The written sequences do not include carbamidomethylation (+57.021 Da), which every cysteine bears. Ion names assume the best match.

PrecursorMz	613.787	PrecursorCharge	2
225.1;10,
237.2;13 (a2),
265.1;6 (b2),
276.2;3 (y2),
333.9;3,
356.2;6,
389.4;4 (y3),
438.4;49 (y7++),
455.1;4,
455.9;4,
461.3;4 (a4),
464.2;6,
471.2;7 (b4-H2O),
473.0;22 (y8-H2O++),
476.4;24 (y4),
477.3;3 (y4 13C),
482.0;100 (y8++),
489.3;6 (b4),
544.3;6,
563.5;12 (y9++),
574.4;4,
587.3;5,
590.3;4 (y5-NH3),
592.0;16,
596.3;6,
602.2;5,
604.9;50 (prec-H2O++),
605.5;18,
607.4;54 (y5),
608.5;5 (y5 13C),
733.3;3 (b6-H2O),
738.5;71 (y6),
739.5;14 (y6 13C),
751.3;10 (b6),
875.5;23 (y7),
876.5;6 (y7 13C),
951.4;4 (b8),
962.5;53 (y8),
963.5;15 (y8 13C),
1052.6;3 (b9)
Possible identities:
1. TYSHMMSLTR (confidence 99%)
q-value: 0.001
Neutral mass: 1225.559 Da
Cleavage: one end was not made by the enzyme
Order taken from the database: none

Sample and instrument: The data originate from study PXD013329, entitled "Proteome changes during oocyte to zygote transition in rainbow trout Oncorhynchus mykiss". The sample material stems from Oncorhynchus mykiss. Experimental condition: material: egg; extract: 1% SDS lysate, in-gel trypsin digest. Proteins were digested with trypsin. Note that the data were acquired on LTQ Orbitrap Elite with CID fragmentation. Low-resolution MS/MS; allow 0.5 m/z on fragment masses.